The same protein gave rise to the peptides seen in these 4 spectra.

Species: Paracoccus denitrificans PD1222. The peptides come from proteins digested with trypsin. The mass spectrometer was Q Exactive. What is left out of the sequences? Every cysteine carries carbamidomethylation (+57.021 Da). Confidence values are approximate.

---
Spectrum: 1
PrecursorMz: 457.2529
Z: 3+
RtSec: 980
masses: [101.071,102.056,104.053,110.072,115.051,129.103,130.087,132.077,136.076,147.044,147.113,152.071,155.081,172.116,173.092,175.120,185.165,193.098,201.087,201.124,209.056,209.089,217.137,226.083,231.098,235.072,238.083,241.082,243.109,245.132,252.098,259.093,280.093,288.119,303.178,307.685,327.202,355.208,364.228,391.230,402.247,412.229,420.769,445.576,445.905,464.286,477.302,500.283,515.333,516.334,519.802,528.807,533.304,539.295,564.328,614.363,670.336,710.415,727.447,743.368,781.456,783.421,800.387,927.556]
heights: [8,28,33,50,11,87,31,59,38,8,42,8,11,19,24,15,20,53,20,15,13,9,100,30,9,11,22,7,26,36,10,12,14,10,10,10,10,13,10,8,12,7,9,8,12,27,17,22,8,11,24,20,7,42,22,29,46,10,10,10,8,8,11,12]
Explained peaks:
- y1+ +K, 147.113
- y4+ +TTK, 477.302
- y5+ +H, 614.363
- y5++, 307.685
- y6+ +I, 727.447
- y6++, 364.228
- y7++ +L, 420.769
- y8+ +S, 927.556
- y8++, 464.286
- y9++ +E, 528.807
- y10++ +A, 564.328
- b2+ +NQ, 243.109
- y1-H2O+, 129.103
- y1-NH3+, 130.087
- y6-NH3+, 710.415
- y9-H2O++, 519.802
- b2-NH3+, 226.083
- internal AES, 288.119
- immonium Q, 101.071
- immonium E, 102.056
- immonium H, 110.072
Ranked matches:
  NQAESLIHTTKK (very strong, 99%)

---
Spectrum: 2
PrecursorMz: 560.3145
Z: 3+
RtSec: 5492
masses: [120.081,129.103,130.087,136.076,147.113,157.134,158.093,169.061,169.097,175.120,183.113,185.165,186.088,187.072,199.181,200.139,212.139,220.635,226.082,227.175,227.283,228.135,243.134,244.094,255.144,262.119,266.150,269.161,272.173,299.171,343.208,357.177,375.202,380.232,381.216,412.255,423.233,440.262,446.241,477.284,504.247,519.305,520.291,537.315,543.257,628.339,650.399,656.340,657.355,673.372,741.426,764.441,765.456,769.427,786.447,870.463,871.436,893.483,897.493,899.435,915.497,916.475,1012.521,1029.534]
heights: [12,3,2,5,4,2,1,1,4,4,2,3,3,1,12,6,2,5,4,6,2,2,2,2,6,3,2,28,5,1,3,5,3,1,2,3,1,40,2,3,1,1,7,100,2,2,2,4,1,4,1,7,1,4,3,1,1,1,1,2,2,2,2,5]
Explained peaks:
- y1+ +R, 175.120
- y2+ +P, 272.173
- y3+ +A, 343.208
- y4+ +P, 440.262
- y4++, 220.635
- y5+ +P, 537.315
- y5++, 269.161
- y6+ +I, 650.399
- y7+ +N, 764.441
- y8+ +E, 893.483
- b2+ +LL, 227.175
- b4+ +GQ, 412.255
- b6+ +FN, 673.372
- b7+ +L, 786.447
- b8+ +E, 915.497
- b9+ +N, 1029.534
- y1-NH3+, 158.093
- y2-NH3+, 255.144
- y4-NH3+, 423.233
- y5-NH3+, 520.291
- b6-NH3+, 656.340
- b7-NH3+, 769.427
- b8-H2O+, 897.493
- b9-NH3+, 1012.521
- a2+, 199.181
- internal PA, 169.097
- internal GQ, 186.088
- internal NL-CO, 200.139
- internal EN-H2O, 226.082
- internal NL, 228.135
- internal LE, 243.134
- internal EN, 244.094
- internal FN, 262.119
- internal PPA, 266.150
- internal LGQ, 299.171
- internal NLE, 357.177
- internal FNL, 375.202
- internal LGQF, 446.241
- internal FNLE, 504.247
- immonium F, 120.081
Ranked matches:
  LLGQFNLENIPPAPR (very strong, 99%)

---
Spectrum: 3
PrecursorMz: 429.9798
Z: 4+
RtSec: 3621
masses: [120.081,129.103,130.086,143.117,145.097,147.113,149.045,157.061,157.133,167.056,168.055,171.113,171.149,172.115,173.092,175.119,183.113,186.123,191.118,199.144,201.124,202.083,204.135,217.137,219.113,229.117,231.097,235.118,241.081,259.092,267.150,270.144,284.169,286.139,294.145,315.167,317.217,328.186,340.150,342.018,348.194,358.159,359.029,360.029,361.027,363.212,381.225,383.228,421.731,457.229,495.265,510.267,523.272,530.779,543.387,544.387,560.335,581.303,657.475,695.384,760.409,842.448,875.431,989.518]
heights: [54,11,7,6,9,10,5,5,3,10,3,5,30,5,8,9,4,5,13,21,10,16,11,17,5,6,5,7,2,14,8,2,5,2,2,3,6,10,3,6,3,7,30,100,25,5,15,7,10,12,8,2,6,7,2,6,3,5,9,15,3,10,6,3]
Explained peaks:
- y1+ +K, 147.113
- y2+ +H, 284.169
- y3+ +P, 381.225
- y3++, 191.118
- y4+ +E, 510.267
- y6+ +GK, 695.384
- y6++, 348.194
- y7+ +F, 842.448
- y7++, 421.731
- y8+ +F, 989.518
- y8++, 495.265
- y9++ +A, 530.779
- y10++ +T, 581.303
- b2+ +VV, 199.144
- b3+ +E, 328.186
- b4+ +E, 457.229
- y1-H2O+, 129.103
- y1-NH3+, 130.086
- y2-NH3+, 267.150
- y3-H2O+, 363.212
- a2+, 171.149
- internal GKE, 315.167
- internal VEE-H2O, 340.150
- internal VEE, 358.159
- immonium F, 120.081
Ranked matches:
  VVEEVTAFFGKEPHK (very strong, 99%)

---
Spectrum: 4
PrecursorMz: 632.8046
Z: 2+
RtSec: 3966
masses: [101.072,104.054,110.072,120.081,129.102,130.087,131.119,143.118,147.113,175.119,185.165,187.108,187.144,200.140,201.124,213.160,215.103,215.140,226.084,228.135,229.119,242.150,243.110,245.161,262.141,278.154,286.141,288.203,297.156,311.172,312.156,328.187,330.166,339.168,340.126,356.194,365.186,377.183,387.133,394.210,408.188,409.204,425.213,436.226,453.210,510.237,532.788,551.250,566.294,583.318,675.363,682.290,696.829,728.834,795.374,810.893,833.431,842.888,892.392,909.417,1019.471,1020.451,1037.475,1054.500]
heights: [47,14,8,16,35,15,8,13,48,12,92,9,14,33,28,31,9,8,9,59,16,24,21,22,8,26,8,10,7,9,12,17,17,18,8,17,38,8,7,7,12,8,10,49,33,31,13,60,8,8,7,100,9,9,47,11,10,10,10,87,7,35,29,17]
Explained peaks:
- y1+ +K, 147.113
- y2+ +M, 278.154
- y3+ +S, 365.186
- y4+ +A, 436.226
- y5+ +D, 551.250
- y6+ +M, 682.290
- y7+ +L, 795.374
- y8+ +N, 909.417
- y9+ +Q, 1037.475
- b3+ +GGI, 228.135
- b4+ +Q, 356.194
- b6+ +NL, 583.318
- y1-H2O+, 129.102
- y1-NH3+, 130.087
- y8-NH3+, 892.392
- y9-H2O+, 1019.471
- y9-NH3+, 1020.451
- y9-H2O++, 510.237
- b4-NH3+, 339.168
- b5-NH3+, 453.210
- b6-NH3+, 566.294
- a3+, 200.140
- internal IQ, 242.150
- internal QN, 243.110
- immonium Q, 101.072
- immonium M, 104.054
Ranked matches:
  GGIQNLMDASMK (very strong, 99%)

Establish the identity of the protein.
Chaperone protein DnaK (dnaK, A1B4E9).

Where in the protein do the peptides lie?
VVEEVTAFFGKEPHK (345-359), LLGQFNLENIPPAPR (449-463), NQAESLIHTTKK (533-544), GGIQNLMDASMK (582-593).

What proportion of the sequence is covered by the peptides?
covered=54; length=638 residues; coverage=8%